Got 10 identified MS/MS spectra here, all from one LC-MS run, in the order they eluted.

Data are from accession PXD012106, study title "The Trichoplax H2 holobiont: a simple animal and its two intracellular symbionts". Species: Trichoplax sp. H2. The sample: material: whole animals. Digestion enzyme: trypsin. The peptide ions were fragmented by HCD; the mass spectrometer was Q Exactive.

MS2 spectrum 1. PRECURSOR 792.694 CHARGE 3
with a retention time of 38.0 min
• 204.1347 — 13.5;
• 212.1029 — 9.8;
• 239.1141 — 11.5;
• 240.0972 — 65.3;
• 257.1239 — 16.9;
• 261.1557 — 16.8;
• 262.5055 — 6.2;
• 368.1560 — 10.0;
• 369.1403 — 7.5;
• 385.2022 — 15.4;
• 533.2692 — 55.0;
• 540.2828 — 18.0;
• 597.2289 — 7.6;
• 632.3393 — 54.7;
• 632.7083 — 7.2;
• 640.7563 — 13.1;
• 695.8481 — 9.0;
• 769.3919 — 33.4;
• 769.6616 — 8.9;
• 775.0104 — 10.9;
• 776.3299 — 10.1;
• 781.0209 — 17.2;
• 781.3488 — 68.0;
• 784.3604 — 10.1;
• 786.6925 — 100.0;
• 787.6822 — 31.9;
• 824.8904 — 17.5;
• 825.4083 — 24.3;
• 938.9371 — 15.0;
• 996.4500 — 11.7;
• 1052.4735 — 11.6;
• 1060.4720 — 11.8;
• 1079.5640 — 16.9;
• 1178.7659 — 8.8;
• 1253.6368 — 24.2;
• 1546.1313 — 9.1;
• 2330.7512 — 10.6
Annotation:
m/z 204.1347: y2
m/z 261.1557: y3
m/z 533.2692: y6
m/z 632.3393: y7
m/z 769.3919: y8
m/z 385.2022: y8++
m/z 1079.5640: y11
m/z 540.2828: y11++
m/z 1253.6368: y13
m/z 695.8481: y14++
m/z 824.8904: y18++
m/z 938.9371: y20++
m/z 1060.4720: y22++
m/z 257.1239: b2
m/z 239.1141: b2-H2O
m/z 240.0972: b2-NH3
m/z 368.1560: b3-H2O
m/z 369.1403: b3-NH3
m/z 597.2289: b5-NH3
m/z 640.7563: b13-NH3++
m/z 786.6925: precursor-H2O+++
m/z 212.1029: internal-PN
Leading candidate: QQENNNGGGSHSSPNVHVGSQGGK
Confidence: high, 90%
Mods: none
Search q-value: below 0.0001

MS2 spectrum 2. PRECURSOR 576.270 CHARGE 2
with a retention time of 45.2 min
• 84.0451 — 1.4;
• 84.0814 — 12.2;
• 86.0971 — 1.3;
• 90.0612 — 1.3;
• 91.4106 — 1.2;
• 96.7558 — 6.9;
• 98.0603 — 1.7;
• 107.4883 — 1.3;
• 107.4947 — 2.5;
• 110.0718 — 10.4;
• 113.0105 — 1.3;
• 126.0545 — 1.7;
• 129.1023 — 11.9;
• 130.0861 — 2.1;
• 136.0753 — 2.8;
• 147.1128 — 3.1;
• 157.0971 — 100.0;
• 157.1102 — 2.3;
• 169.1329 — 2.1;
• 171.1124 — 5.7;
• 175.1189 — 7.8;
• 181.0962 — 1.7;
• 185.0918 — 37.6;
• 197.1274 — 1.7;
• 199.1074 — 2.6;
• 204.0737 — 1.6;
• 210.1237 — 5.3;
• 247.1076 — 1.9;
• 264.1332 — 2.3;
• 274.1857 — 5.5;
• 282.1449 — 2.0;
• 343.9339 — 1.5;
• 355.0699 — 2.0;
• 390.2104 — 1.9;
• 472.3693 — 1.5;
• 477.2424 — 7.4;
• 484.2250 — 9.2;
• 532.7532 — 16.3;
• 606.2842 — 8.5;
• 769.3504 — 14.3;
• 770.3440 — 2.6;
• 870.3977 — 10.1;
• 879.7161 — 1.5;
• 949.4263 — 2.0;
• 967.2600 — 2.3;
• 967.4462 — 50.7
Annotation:
m/z 175.1189: y1
m/z 390.2104: y4
m/z 477.2424: y5
m/z 606.2842: y6
m/z 769.3504: y7
m/z 870.3977: y8
m/z 967.4462: y9
m/z 484.2250: y9++
m/z 532.7532: y10++
m/z 185.0918: b2
m/z 282.1449: b3
m/z 157.1102: y1-H2O
m/z 264.1332: b3-H2O
m/z 157.0971: a2
m/z 171.1124: internal-PT-CO
m/z 181.0962: internal-PT-H2O
m/z 199.1074: internal-PT
m/z 84.0451: imm(E-H2O)
m/z 136.0753: imm(Y)
Leading candidate: SPPTYESGGTR
Confidence: very high, 99%
Mods: none
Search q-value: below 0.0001

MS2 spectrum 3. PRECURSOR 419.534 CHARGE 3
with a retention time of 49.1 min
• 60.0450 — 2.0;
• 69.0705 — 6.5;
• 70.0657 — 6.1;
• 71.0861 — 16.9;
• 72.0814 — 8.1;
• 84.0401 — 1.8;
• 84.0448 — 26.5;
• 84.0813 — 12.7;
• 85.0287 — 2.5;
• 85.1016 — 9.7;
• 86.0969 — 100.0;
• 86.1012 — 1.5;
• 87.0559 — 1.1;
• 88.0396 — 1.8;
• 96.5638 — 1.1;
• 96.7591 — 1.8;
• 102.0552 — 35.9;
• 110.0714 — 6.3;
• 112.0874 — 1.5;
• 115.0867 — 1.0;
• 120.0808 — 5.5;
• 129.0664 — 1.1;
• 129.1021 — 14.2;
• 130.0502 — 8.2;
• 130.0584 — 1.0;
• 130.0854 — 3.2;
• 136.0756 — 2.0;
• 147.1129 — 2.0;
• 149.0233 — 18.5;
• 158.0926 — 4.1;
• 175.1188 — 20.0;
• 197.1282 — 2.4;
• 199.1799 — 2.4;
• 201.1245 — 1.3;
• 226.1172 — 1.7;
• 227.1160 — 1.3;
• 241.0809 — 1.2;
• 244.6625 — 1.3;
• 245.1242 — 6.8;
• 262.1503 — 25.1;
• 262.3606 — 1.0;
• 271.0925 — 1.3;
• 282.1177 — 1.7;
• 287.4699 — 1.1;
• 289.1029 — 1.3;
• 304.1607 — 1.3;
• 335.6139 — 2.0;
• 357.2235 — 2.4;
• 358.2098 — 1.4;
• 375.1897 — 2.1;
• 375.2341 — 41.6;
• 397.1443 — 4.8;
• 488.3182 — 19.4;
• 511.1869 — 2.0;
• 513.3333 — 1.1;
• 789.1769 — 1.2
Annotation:
m/z 175.1188: y1
m/z 262.1503: y2
m/z 375.2341: y3
m/z 488.3182: y4
m/z 244.6625: y4++
m/z 282.1177: b3
m/z 397.1443: b4
m/z 511.1869: b5
m/z 158.0926: y1-NH3
m/z 245.1242: y2-NH3
m/z 357.2235: y3-H2O
m/z 358.2098: y3-NH3
m/z 201.1245: internal-IS
m/z 60.0450: imm(S)
m/z 84.0448: imm(E-H2O)
m/z 86.0969: imm(L/I)
m/z 87.0559: imm(N)
m/z 88.0396: imm(D)
m/z 102.0552: imm(E)
m/z 110.0714: imm(H)
m/z 112.0874: imm(R-NH3)
Leading candidate: GSHDNEEIISR
Confidence: very high, 99%
Mods: none
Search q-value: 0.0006

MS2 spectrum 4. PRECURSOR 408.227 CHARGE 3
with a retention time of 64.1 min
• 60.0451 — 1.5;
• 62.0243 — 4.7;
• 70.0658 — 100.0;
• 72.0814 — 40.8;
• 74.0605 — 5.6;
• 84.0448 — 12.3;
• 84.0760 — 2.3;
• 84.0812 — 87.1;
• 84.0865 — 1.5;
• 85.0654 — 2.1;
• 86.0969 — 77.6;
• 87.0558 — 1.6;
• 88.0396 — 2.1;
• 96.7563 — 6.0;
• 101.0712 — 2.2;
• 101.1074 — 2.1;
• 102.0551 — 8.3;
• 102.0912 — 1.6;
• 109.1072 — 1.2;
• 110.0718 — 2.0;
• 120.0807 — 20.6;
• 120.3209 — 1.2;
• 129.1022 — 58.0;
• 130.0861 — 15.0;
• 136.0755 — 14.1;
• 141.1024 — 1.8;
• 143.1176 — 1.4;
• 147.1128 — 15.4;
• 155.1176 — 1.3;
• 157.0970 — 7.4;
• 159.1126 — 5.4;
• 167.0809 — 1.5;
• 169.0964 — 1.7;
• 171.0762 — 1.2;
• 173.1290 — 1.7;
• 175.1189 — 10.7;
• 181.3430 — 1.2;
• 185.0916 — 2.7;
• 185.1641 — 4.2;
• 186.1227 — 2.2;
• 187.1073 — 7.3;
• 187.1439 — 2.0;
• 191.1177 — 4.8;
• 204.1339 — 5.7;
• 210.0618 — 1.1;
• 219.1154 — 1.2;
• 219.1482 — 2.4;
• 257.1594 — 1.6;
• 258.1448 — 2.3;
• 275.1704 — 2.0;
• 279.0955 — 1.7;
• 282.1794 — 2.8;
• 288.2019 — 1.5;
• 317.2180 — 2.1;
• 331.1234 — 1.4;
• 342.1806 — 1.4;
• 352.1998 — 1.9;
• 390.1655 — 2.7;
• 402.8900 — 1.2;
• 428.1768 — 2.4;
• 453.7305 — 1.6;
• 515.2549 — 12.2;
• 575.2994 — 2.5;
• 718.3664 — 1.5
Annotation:
m/z 147.1128: y1
m/z 74.0605: y1++
m/z 204.1339: y2
m/z 317.2180: y3
m/z 159.1126: y3++
m/z 575.2994: y5
m/z 352.1998: y6++
m/z 453.7305: b7++
m/z 129.1022: y1-H2O
m/z 130.0861: y1-NH3
m/z 186.1227: y2-H2O
m/z 187.1073: y2-NH3
m/z 390.1655: b3-NH3
m/z 101.1074: a1
m/z 84.0448: imm(E-H2O)
m/z 84.0812: imm(K-NH3)
m/z 86.0969: imm(L/I)
m/z 88.0396: imm(D)
m/z 102.0551: imm(E)
m/z 136.0755: imm(Y)
Leading candidate: KYDLKEELGK
Confidence: very high, 98%
Mods: none
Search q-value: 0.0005

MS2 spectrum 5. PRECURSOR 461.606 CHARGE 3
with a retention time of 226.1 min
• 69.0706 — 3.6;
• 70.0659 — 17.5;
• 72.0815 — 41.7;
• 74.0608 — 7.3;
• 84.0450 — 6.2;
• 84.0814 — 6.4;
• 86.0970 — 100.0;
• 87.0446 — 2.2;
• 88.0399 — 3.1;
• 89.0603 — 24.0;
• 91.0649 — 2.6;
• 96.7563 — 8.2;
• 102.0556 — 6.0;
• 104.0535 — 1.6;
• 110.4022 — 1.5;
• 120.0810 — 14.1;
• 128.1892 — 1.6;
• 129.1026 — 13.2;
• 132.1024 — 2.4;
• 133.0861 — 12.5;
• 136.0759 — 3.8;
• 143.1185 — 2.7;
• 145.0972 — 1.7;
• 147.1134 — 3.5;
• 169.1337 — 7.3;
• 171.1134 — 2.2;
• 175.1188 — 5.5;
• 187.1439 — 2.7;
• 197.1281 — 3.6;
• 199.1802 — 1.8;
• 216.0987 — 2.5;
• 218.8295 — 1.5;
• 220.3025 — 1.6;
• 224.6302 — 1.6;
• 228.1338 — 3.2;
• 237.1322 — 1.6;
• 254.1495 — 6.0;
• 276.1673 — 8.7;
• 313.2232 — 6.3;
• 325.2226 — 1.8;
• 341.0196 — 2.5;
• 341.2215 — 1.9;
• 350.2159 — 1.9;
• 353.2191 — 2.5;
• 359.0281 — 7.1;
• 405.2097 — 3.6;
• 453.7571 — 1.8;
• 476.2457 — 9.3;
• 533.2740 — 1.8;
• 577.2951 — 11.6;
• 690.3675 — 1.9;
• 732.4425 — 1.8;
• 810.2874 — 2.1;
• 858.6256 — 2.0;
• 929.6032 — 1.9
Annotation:
m/z 175.1188: y1
m/z 276.1673: y2
m/z 405.2097: y3
m/z 476.2457: y4
m/z 577.2951: y5
m/z 690.3675: y6
m/z 171.1134: b2
m/z 228.1338: b3
m/z 341.2215: b4
m/z 143.1185: a2
m/z 313.2232: a4
m/z 169.1337: internal-PV-CO
m/z 197.1281: internal-PV
m/z 254.1495: internal-PVG
m/z 353.2191: internal-PVGV
m/z 70.0659: imm(P)
m/z 72.0815: imm(V)
m/z 74.0608: imm(T)
m/z 84.0450: imm(E-H2O)
m/z 86.0970: imm(L/I)
m/z 102.0556: imm(E)
Leading candidate: LGGIPVGVITAETR
Confidence: very high, 99%
Mods: none
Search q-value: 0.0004

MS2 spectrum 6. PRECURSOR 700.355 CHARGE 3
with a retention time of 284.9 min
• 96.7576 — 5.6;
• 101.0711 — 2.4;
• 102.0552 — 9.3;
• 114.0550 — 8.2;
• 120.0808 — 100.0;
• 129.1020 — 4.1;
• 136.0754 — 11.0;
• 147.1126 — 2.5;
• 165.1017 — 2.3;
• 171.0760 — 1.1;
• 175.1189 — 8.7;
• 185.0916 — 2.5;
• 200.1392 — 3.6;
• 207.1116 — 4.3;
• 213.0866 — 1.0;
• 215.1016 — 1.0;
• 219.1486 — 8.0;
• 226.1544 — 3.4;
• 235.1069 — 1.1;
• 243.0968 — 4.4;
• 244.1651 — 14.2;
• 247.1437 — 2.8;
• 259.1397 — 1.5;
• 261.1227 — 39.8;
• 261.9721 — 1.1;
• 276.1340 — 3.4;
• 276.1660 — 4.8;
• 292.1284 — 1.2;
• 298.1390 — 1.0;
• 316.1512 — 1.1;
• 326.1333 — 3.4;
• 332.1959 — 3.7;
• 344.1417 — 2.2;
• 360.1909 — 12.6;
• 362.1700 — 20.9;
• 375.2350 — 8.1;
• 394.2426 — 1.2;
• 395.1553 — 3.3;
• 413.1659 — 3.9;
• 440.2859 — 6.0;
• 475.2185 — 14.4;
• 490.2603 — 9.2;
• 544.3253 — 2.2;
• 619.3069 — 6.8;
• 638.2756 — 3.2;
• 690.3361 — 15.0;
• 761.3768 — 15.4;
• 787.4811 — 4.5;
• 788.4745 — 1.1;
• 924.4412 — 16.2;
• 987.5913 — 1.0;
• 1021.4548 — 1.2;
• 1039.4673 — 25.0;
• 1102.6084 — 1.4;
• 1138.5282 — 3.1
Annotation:
m/z 147.1126: y1
m/z 244.1651: y2
m/z 440.2859: y4
m/z 787.4811: y7
m/z 394.2426: y7++
m/z 987.5913: y9
m/z 1102.6084: y10
m/z 114.0550: b1
m/z 243.0968: b2
m/z 344.1417: b3
m/z 129.1020: y1-H2O
m/z 226.1544: y2-H2O
m/z 326.1333: b3-H2O
m/z 413.1659: b4-H2O
m/z 215.1016: a2
m/z 316.1512: a3
m/z 544.3253: internal-PHLPV
m/z 101.0711: imm(Q)
m/z 102.0552: imm(E)
m/z 120.0808: imm(F)
m/z 136.0754: imm(Y)
Leading candidate: (+42.01)-AETSFQYQDSLPHLPVPK
Confidence: very high, 99%
Mods: acetylation on the N-terminus
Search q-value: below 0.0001

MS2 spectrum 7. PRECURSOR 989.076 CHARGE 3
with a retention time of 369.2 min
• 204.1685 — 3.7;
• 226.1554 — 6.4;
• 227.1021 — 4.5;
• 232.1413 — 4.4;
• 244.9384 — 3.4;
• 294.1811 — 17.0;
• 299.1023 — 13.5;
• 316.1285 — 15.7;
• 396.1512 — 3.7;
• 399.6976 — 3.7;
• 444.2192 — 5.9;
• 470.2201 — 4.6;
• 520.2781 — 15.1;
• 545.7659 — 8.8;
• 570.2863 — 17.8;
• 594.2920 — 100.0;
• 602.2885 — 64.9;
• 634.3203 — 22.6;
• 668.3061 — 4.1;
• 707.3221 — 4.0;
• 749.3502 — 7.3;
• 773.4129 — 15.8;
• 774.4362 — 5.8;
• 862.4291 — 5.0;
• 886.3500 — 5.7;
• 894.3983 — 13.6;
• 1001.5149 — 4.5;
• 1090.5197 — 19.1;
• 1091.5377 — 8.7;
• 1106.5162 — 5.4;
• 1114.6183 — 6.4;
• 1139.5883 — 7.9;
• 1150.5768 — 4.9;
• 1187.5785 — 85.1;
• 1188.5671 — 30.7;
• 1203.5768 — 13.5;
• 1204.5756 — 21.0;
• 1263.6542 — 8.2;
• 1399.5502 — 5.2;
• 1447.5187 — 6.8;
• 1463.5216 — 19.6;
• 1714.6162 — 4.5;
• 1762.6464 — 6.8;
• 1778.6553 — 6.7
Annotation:
m/z 294.1811: y2
m/z 520.2781: y4
m/z 634.3203: y5
m/z 749.3502: y6
m/z 862.4291: y7
m/z 1090.5197: y9
m/z 545.7659: y9++
m/z 1187.5785: y10
m/z 594.2920: y10++
m/z 226.1554: b2
m/z 470.2201: b4
m/z 886.3500: b7
m/z 1463.5216: b12
m/z 1778.6553: b14
m/z 227.1021: b4-NH3++
m/z 316.1285: internal-EW
m/z 668.3061: internal-PPMIDN
Leading candidate: KPEDWDDEM(+15.99)DGEWEPPMIDNPEFK
Confidence: high, 90%
Mods: oxidation on M9
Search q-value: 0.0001

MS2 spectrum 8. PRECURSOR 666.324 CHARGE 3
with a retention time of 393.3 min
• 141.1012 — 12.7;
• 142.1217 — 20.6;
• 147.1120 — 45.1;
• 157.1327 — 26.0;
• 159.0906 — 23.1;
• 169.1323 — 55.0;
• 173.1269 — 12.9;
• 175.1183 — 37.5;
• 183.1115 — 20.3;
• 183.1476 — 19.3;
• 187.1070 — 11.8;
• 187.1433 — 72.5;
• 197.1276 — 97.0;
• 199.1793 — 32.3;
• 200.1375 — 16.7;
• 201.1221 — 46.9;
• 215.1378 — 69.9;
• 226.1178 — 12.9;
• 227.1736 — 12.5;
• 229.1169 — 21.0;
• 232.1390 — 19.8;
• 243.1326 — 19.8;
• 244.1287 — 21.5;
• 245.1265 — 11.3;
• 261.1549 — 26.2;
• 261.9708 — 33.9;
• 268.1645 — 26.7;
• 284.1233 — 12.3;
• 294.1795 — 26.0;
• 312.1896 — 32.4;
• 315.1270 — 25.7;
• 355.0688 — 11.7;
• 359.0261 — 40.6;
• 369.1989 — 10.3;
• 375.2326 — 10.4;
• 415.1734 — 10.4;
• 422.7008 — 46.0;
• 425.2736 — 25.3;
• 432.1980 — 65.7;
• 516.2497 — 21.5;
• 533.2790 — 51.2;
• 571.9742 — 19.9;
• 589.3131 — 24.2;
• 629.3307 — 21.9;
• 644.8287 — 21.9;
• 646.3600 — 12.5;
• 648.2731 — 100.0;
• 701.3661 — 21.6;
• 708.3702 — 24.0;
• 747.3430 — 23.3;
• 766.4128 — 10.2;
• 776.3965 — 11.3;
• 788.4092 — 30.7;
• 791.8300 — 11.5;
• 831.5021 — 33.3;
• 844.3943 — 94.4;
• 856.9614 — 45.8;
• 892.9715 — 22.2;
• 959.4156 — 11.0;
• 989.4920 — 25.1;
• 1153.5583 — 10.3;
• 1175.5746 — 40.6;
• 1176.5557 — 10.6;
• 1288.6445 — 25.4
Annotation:
m/z 175.1183: y1
m/z 432.1980: y3
m/z 648.2731: y5
m/z 747.3430: y6
m/z 844.3943: y7
m/z 422.7008: y7++
m/z 959.4156: y8
m/z 516.2497: b4
m/z 629.3307: b5
m/z 776.3965: b6
m/z 1153.5583: b9
m/z 415.1734: y3-NH3
Leading candidate: (+42.01)-MDKVLFYVDPVSEPC(+57.02)R
Confidence: very high, 99%
Mods: acetylation on the N-terminus and carbamidomethylation on C15
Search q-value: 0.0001

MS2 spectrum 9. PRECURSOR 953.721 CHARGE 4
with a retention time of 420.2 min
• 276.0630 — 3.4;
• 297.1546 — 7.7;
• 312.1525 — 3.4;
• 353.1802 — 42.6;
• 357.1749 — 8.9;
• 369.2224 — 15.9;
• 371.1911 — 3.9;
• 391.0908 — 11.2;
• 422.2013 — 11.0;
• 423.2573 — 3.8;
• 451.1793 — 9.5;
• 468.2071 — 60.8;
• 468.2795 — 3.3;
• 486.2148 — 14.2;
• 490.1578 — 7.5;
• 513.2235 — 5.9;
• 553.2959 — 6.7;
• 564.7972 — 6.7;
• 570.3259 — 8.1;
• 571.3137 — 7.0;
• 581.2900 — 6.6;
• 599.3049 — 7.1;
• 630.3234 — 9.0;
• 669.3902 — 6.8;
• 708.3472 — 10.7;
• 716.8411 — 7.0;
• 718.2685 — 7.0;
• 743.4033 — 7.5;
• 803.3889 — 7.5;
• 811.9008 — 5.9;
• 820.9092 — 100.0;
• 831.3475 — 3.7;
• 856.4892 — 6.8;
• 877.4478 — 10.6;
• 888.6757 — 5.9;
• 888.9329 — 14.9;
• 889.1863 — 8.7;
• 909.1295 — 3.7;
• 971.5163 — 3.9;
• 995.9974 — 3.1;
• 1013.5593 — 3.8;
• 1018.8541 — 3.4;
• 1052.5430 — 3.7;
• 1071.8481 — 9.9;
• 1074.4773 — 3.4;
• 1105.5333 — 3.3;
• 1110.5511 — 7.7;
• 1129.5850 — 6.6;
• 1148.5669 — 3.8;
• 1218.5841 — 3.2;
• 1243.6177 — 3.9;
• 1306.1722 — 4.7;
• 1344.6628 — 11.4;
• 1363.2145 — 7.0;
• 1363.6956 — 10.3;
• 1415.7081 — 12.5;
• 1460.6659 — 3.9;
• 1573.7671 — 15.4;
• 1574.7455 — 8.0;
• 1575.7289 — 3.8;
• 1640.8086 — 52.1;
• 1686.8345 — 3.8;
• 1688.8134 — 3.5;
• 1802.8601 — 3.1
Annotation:
m/z 423.2573: y3
m/z 570.3259: y4
m/z 669.3902: y5
m/z 1013.5593: y8
m/z 564.7972: y9++
m/z 1243.6177: y10
m/z 1344.6628: y11
m/z 1415.7081: y12
m/z 708.3472: y12++
m/z 1640.8086: y14
m/z 820.9092: y14++
m/z 877.4478: y15++
m/z 1306.1722: y22++
m/z 1071.8481: y27+++
m/z 371.1911: b3
m/z 486.2148: b4
m/z 599.3049: b5
m/z 553.2959: y4-NH3
m/z 811.9008: y14-H2O++
m/z 353.1802: b3-H2O
m/z 468.2071: b4-H2O
m/z 581.2900: b5-H2O
m/z 276.0630: internal-C(+57.02)D
m/z 297.1546: internal-PQA
m/z 357.1749: internal-LQD
m/z 391.0908: internal-C(+57.02)DD
m/z 490.1578: internal-C(+57.02)DDV
Leading candidate: ELQDIC(+57.02)DDVLDLLDKC(+57.02)LIPQATDDESKVFYLK
Confidence: high, 90%
Mods: carbamidomethylation on C6 and carbamidomethylation on C16
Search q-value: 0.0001

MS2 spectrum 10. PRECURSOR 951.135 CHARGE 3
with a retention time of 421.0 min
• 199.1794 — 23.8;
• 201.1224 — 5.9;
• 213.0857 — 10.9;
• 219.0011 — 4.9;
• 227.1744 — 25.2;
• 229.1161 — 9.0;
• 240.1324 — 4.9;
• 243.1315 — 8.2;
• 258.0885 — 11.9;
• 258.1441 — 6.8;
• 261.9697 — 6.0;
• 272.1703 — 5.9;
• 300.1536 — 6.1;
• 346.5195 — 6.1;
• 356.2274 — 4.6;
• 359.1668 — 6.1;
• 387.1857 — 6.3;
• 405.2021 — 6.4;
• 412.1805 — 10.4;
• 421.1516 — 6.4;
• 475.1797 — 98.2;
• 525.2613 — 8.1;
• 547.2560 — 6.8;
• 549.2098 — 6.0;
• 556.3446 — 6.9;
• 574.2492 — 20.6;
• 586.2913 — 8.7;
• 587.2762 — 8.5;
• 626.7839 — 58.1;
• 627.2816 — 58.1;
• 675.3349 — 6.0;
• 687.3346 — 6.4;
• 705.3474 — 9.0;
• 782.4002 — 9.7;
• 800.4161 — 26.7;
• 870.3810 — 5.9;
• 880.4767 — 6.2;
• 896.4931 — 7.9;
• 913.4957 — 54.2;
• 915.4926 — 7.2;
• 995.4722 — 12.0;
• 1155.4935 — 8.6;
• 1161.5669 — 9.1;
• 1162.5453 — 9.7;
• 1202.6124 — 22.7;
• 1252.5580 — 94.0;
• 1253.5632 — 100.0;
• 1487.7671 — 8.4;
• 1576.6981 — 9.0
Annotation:
m/z 405.2021: y3
m/z 995.4722: y7
m/z 1155.4935: y8
m/z 1252.5580: y9
m/z 626.7839: y9++
m/z 586.2913: b5
m/z 687.3346: b6
m/z 800.4161: b7
m/z 913.4957: b8
m/z 258.1441: y2-H2O
m/z 387.1857: y3-H2O
m/z 213.0857: b2-CH4SO
m/z 782.4002: b7-H2O
m/z 421.1516: internal-PC(+57.02)Y
m/z 475.1797: internal-PDFD
m/z 549.2098: internal-PC(+57.02)YQ
m/z 574.2492: internal-PDFDV
m/z 627.2816: y9++ M+1
m/z 1253.5632: y9 M+1
Leading candidate: M(+15.99)EPVLTLLPDFDVIPC(+57.02)YQWLEEK
Confidence: high, 90%
Mods: oxidation on M1 and carbamidomethylation on C16
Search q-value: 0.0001